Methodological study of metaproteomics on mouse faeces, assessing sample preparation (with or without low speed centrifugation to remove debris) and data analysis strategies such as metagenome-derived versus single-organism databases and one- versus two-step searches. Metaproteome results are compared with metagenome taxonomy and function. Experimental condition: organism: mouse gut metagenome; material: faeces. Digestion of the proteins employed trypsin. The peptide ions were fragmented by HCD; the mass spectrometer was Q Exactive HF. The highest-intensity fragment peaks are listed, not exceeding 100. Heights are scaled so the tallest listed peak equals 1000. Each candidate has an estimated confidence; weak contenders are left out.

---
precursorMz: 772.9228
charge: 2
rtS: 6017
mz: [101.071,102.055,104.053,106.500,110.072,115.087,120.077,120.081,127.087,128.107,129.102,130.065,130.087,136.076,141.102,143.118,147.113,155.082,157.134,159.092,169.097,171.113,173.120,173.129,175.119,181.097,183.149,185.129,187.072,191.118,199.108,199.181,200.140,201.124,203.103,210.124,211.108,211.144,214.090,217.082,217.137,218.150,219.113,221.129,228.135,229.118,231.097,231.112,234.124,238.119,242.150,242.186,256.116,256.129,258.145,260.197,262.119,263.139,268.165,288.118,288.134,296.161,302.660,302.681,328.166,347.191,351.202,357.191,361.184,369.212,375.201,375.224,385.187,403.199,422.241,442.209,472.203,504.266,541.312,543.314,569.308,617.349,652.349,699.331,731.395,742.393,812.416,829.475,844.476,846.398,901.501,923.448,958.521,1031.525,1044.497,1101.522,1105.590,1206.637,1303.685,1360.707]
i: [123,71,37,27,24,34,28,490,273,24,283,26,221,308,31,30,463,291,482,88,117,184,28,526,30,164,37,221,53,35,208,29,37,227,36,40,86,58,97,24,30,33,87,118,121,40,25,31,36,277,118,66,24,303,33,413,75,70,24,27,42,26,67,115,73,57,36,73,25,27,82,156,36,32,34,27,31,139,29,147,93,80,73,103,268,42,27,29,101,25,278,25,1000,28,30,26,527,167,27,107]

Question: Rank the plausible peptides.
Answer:
#1 ALGPTFGGINLEDIK | confident, 99%

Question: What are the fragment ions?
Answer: 102.06 -> E immonium, 120.08 -> F immonium, 127.09 -> GP-CO internal, 129.10 -> y1-H2O, 130.09 -> y1-NH3, 143.12 -> LG-CO internal, 147.11 -> y1, 155.08 -> GP internal, 157.13 -> a2, 171.11 -> LG internal, 181.10 -> PT-H2O internal, 185.13 -> b2, 199.11 -> PT internal, 200.14 -> IN-CO internal, 201.12 -> DI-CO internal, 228.14 -> IN internal, 229.12 -> DI internal, 238.12 -> GPT-H2O internal, 242.15 -> b3, 242.19 -> y2-H2O, 256.13 -> GPT internal, 260.20 -> y2, 262.12 -> FGG internal, 268.17 -> LGP internal, 369.21 -> LGPT internal, 375.20 -> FGGI internal, 375.22 -> y3, 403.20 -> GPTF internal, 422.24 -> b5-H2O, 472.20 -> NLED internal, 504.27 -> y4, 569.31 -> b6-H2O, 617.35 -> y5, 652.35 -> y12 2+, 731.40 -> y6, 844.48 -> y7, 901.50 -> y8, 958.52 -> y9, 1105.59 -> y10, 1206.64 -> y11, 1303.69 -> y12, 1360.71 -> y13

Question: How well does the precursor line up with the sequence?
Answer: Error +4.2 ppm vs. calculated m/z 772.9196.

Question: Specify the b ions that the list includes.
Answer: b2 and b3.

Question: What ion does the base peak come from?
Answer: That's y9 at m/z 958.521, in other words the last 9 residues (GGINLEDIK), charge 1+.

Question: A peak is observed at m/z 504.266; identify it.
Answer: m/z 504.266 = y4; the last 4 residues (EDIK), charge 1+.